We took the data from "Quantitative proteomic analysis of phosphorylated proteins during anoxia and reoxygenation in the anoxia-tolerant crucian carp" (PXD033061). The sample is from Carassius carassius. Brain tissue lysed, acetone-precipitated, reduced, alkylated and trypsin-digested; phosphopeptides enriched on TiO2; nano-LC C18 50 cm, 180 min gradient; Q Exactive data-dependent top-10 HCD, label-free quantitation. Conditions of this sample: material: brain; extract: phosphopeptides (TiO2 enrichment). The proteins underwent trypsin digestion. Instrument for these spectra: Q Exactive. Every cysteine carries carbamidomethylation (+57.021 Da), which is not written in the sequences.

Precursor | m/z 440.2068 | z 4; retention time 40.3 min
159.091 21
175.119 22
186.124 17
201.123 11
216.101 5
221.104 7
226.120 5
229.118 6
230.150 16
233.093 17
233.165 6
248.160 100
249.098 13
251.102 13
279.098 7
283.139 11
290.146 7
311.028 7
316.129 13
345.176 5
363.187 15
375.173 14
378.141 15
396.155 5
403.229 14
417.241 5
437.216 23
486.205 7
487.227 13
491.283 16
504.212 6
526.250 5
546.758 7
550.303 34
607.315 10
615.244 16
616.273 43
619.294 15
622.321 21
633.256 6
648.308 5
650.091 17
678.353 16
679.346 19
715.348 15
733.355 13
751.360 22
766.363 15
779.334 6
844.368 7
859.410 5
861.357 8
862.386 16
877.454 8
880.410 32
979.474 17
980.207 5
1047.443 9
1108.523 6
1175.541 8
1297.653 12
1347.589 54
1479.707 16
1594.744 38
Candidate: YDGKWEVEEMKDTK, very high
Explained intensity: 47%
Bond coverage: 10 of 13
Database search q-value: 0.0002
Observed mass: 1756.798 Da
Peak assignments:
159.091 21 imm(W)
175.119 22 ?
186.124 17 internal GK
201.123 11 internal EV-CO
216.101 5 ?
221.104 7 ?
226.120 5 ?
229.118 6 internal EV
230.150 16 y(2)-H2O+
233.093 17 ?
233.165 6 ?
248.160 100 y(2)+
249.098 13 ?
251.102 13 a(2)+
279.098 7 b(2)+
283.139 11 ?
290.146 7 ?
311.028 7 ?
316.129 13 internal WE
345.176 5 y(3)-H2O+
363.187 15 y(3)+
375.173 14 ?
378.141 15 ?
396.155 5 ?
403.229 14 ?
417.241 5 ?
437.216 23 ?
486.205 7 ?
487.227 13 internal DGKW
491.283 16 y(4)+
504.212 6 internal EMKD
526.250 5 ?
546.758 7 ?
550.303 34 ?
607.315 10 ?
615.244 16 ?
616.273 43 ?
619.294 15 ?
622.321 21 y(5)+
633.256 6 b(5)-NH3+
648.308 5 ?
650.091 17 ?
678.353 16 ?
679.346 19 ?
715.348 15 ?
733.355 13 y(6)-H2O+
751.360 22 y(6)+
766.363 15 ?
779.334 6 b(6)+
844.368 7 ?
859.410 5 ?
861.357 8 ?
862.386 16 y(7)-H2O+
877.454 8 ?
880.410 32 y(7)+
979.474 17 y(8)+
980.207 5 ?
1047.443 9 ?
1108.523 6 y(9)+
1175.541 8 ?
1297.653 12 ?
1347.589 54 ?
1479.707 16 y(12)+
1594.744 38 y(13)+